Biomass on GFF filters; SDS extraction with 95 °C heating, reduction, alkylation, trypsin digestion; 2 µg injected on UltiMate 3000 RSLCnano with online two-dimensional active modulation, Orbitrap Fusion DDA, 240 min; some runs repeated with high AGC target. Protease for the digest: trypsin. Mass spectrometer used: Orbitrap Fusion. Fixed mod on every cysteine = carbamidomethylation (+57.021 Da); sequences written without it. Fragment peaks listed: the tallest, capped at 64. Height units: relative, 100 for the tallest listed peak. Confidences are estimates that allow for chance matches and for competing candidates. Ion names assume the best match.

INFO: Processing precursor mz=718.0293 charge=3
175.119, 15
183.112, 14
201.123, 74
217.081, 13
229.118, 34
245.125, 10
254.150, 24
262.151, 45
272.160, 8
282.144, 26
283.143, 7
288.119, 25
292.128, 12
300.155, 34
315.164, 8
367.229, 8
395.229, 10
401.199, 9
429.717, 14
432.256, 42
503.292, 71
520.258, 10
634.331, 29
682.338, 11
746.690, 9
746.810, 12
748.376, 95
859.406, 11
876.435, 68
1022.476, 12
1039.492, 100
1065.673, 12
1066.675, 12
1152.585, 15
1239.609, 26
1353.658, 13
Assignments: y_1+ = 175.119, y_2+ = 262.151, y_4+ = 432.256, y_5+ = 503.292, y_6+ = 634.331, y_7+ = 748.376, y_8+ = 876.435, y_9+ = 1039.492, y_9++ = 520.258, y_10+ = 1152.585, y_11+ = 1239.609, y_12+ = 1353.658, b_2+ = 229.118, b_3+ = 300.155, y_2-NH3+ = 245.125, y_8-NH3+ = 859.406, y_8-H2O++ = 429.717, y_9-NH3+ = 1022.476, b_3-H2O+ = 282.144, b_4-H2O+ = 395.229, b_7-H2O+ = 682.338, a_2+ = 201.123, a_3+ = 272.160, internal-TD = 217.081, internal-TDA = 288.119, internal-YQ = 292.128, internal-NSL = 315.164, internal-ALTD = 401.199
Proposed peptide: EVALTDAVNSLYQNMAGLSR
Reliability: 0.99
Molecular formula: C91H150N26O32S | Calculated monoisotopic mass: 2151.0630 Da | Measured neutral mass: 2151.066 Da | Order not fixed by the main ion series: E1-V2, L4-V8, G17-L18